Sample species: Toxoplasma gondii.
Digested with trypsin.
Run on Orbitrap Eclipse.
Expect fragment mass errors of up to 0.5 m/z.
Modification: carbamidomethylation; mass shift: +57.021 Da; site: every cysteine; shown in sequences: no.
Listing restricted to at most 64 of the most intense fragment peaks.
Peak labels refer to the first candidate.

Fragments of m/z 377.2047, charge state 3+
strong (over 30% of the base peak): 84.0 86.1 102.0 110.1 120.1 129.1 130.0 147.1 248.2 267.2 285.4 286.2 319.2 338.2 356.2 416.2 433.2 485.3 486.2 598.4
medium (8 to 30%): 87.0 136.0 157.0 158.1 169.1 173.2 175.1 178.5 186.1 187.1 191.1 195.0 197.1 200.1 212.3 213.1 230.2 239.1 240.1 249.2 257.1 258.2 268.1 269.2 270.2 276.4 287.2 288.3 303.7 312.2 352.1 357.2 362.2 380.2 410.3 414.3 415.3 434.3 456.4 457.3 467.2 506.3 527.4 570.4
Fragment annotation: 147.1 (y1), 248.2 (y2), 319.2 (y3), 433.2 (y4), 456.4 (y8++), 356.2 (b3), 485.3 (b4), 598.4 (b5), 230.2 (y2-H2O), 338.2 (b3-H2O), 467.2 (b4-H2O), 191.1 (a2), 457.3 (a4), 86.1 (imm(L/I)), 110.1 (imm(H)), 120.1 (imm(F)), 357.2 (b3 M+1), 434.3 (y4 M+1), 486.2 (b4 M+1)
Shortlist:
1. AFHELVNATK 99%
PTMs: none
Chemical formula: C51H80N14O15
Calculated monoisotopic mass: 1128.5928 Da
Explained intensity: 45%
Backbone bonds with an ion: 8 of 9
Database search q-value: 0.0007
Protein match: Uncharacterized protein (TGME49_257370, A0A125YUP8)
Position in protein: 520-529
Organism: Toxoplasma gondii
Order not shown by the fragments: A1-F2